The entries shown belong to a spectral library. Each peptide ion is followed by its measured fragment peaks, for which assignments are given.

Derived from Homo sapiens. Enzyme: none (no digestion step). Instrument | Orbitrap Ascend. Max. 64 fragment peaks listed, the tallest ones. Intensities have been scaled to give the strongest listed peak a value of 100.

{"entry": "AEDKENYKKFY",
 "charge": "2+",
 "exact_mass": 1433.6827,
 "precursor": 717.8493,
 "msms": [[112.050, 2], [114.080, 1], [118.123, 2], [120.081, 4, "F immonium"], [129.102, 9], [136.062, 6], [136.076, 3, "Y immonium"], [152.057, 7], [152.107, 1], [173.092, 3, "a2"], [182.081, 2, "y1"], [201.088, 2, "b2"], [226.119, 2], [231.098, 2], [244.129, 2], [250.094, 1], [276.171, 1], [292.166, 1], [308.584, 1], [312.050, 3], [329.150, 5, "y2"], [330.061, 2], [391.110, 1], [407.162, 2], [457.246, 5, "y3"], [499.249, 2], [506.144, 1], [518.222, 1], [536.549, 1], [539.969, 1], [560.296, 5, "y8^2+"], [573.250, 2, "b5"], [613.316, 3], [617.804, 3, "y9^2+"], [636.316, 4], [682.331, 2, "y10^2+"], [850.358, 2, "b7"], [852.824, 1], [867.402, 2], [948.589, 1], [969.392, 2], [973.495, 2], [978.453, 5, "b8"], [1106.546, 15, "b9"], [1235.609, 9, "b10-H2O"], [1253.618, 25, "b10"], [1416.679, 8], [1434.690, 100, "p"]]}
Assignment confidence: confident, 99%

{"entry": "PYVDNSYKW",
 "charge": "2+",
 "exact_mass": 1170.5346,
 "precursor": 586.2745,
 "msms": [[110.072, 4], [111.044, 6], [120.081, 10], [129.102, 31], [130.065, 5], [133.086, 34], [136.076, 21, "Y immonium"], [141.102, 4], [155.070, 11], [159.092, 7, "W immonium"], [169.097, 6], [175.087, 10], [177.112, 11], [182.081, 4], [185.165, 4], [188.071, 26], [195.123, 5], [199.097, 5], [203.082, 5], [203.121, 7], [205.097, 9, "y1"], [221.092, 32], [229.119, 5], [233.128, 19, "a2"], [239.150, 9], [243.122, 6], [261.124, 20, "b2"], [270.182, 5], [287.149, 6], [305.161, 8], [333.193, 8, "y2"], [393.215, 5], [451.259, 5], [475.220, 6, "b4"], [496.255, 4, "y3"], [497.352, 5], [507.804, 8], [513.792, 4], [521.799, 18], [551.312, 5], [577.277, 5], [577.833, 7], [600.275, 4], [650.349, 4], [652.368, 8], [663.347, 6], [734.385, 8], [746.374, 6], [748.379, 5], [812.356, 6, "y6"], [831.439, 100], [843.440, 26], [878.583, 4], [893.514, 6], [911.427, 22, "y7"], [929.506, 9], [941.448, 5], [952.524, 9], [959.396, 6], [968.457, 6], [1009.476, 6], [1074.500, 7, "y8"], [1155.585, 7], [1662.879, 11]]}
Assignment confidence: confident, 99%

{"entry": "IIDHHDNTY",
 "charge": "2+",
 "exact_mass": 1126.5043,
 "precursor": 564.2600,
 "msms": [[110.071, 18, "H immonium"], [119.049, 8], [129.102, 20], [136.076, 36, "Y immonium"], [165.055, 14], [182.081, 33, "y1"], [199.181, 57, "a2"], [226.119, 7], [227.176, 5, "b2"], [235.074, 8], [253.094, 10, "int DH"], [275.126, 7, "int HH"], [283.130, 16, "y2"], [297.108, 10], [341.146, 5], [390.152, 7, "int DHH"], [423.698, 7], [451.714, 7], [463.186, 7], [469.202, 8], [474.223, 6], [482.210, 7], [505.187, 7], [519.730, 7], [522.216, 21], [532.255, 5], [542.257, 5], [550.799, 6], [555.826, 12], [556.247, 8], [556.715, 5], [582.338, 5], [588.323, 6], [619.221, 6], [631.247, 6, "y5-H2O"], [632.234, 5, "y5-NH3"], [649.255, 10, "y5"], [720.270, 6], [731.346, 18, "b6"], [765.344, 20], [769.299, 6, "y6-NH3"], [786.315, 8, "y6"], [832.353, 6], [845.393, 71, "b7"], [884.328, 19, "y7-NH3"], [887.178, 5], [894.388, 11], [897.421, 5], [901.343, 47, "y7"], [918.443, 18, "a8"], [928.428, 53, "b8-H2O"], [946.439, 42, "b8"], [981.421, 21], [985.204, 6], [991.404, 8], [996.422, 8, "y8-H2O"], [997.410, 7, "y8-NH3"], [1014.431, 17, "y8"], [1047.389, 6], [1064.455, 16], [1109.496, 49], [1111.626, 46], [1128.512, 53], [1128.670, 100]]}
Assignment confidence: confident, 99%